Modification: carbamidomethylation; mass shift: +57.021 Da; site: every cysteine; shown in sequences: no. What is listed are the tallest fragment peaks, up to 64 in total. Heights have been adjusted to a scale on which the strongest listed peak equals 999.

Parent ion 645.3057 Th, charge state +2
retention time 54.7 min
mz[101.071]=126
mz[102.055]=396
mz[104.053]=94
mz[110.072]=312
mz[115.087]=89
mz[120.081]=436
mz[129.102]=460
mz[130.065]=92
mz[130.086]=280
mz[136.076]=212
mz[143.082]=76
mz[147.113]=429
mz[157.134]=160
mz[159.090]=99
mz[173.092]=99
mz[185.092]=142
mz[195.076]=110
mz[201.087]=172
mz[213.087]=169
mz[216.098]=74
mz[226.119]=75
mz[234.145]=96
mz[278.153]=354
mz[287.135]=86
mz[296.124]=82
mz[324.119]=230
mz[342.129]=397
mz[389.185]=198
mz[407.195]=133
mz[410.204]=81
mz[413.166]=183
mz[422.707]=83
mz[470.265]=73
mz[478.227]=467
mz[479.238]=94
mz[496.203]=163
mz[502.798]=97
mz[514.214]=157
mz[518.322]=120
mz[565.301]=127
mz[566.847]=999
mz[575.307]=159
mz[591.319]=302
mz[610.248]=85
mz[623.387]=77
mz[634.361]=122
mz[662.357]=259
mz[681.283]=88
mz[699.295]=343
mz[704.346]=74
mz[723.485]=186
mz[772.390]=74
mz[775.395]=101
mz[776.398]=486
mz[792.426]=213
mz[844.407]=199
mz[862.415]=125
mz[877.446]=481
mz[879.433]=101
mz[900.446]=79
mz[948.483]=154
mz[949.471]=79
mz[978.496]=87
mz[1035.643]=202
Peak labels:
mz,ion
147.113,y1
278.153,y2
407.195,y3
591.319,y5
662.357,y6
776.398,y7
877.446,y8
948.483,y9
213.087,b2
342.129,b3
413.166,b4
514.214,b5
699.295,b7
129.102,y1-H2O
130.086,y1-NH3
389.185,y3-H2O
195.076,b2-H2O
324.119,b3-H2O
496.203,b5-H2O
610.248,b6-H2O
681.283,b7-H2O
185.092,a2
173.092,int(AT)
201.087,int(EA)
216.098,int(TN)
287.135,int(ATN)
101.071,immonium Q
102.055,immonium E
104.053,immonium M
Likeliest peptide: [Gln->pyro-Glu]-QTEATNAIAEMK - secure, 99%
Monoisotopic mass: 1288.5969 Da; Error: -0.1 ppm; Cleavages seen: 9 of 11; Protein match: Lysine-specific demethylase 2B (KDM2B, Q8NHM5); Measured neutral mass: 1288.597 Da

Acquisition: The sample is from Homo sapiens. The sample: strain: U2OS; treatment: hydroxyurea; time: 24 h; extract: His10-SUMO-2 conjugate purification (denaturing). The enzyme used for digestion was trypsin. Fragmentation by HCD.